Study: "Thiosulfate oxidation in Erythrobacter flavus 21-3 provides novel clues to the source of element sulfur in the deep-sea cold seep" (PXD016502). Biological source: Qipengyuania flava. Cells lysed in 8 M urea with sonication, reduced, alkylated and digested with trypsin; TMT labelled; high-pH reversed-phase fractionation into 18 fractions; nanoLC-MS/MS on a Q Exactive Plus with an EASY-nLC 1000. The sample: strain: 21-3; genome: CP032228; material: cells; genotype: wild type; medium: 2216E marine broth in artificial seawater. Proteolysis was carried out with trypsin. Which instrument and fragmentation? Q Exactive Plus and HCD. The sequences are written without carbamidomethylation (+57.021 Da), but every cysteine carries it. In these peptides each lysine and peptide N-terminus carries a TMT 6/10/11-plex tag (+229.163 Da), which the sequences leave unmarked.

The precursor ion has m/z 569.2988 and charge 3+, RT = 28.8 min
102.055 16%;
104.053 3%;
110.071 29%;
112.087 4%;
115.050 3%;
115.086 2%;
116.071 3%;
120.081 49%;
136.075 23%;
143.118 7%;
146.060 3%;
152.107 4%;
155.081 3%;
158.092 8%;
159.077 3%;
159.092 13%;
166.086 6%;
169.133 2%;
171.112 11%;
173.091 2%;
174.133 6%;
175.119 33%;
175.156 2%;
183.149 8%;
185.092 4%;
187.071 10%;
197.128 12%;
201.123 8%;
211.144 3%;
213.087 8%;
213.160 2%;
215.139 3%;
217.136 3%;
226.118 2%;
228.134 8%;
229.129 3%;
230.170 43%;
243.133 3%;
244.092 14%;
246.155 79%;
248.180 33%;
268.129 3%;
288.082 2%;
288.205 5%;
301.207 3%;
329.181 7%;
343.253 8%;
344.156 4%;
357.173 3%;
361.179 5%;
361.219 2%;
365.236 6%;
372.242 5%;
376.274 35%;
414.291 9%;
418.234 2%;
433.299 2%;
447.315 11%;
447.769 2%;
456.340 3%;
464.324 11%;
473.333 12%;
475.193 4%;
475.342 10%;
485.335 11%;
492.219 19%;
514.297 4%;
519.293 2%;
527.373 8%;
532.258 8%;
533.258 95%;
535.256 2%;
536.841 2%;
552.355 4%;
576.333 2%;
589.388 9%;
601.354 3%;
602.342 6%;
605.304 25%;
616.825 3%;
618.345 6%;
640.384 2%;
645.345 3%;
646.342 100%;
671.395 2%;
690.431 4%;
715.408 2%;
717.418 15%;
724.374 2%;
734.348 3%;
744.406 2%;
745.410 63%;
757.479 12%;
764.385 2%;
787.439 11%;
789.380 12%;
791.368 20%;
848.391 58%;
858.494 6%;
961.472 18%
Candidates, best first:
* MGDLVLGGEIMDAR: 99%
Molecular formula: C69[13C]4H125N18[15N]O23S2
Matched intensity: 59%
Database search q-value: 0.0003
Neutral mass: 1704.875 Da
Residues the ladder does not order: M1-G2
Identified fragments:
mz,ion
175.12,y1
246.16,y2
361.18,y3
492.22,y4
605.30,y5
734.35,y6
791.37,y7
848.39,y8
961.47,y9
418.23,b2
533.26,b3
646.34,b4
745.41,b5
858.49,b6
158.09,y1-NH3
229.13,y2-NH3
344.16,y3-NH3
475.19,y4-NH3
618.35,a4
717.42,a5
115.05,internal-GG
143.12,internal-LG-CO
159.08,internal-GE-CO
171.11,internal-LG
187.07,internal-GE
213.16,internal-LV
215.14,internal-EI-CO
228.13,internal-LGG
243.13,internal-EI
244.09,internal-GGE
357.17,internal-LGGE
102.06,E immonium
104.05,M immonium
112.09,R-NH3 immonium
230.17,cleaved tag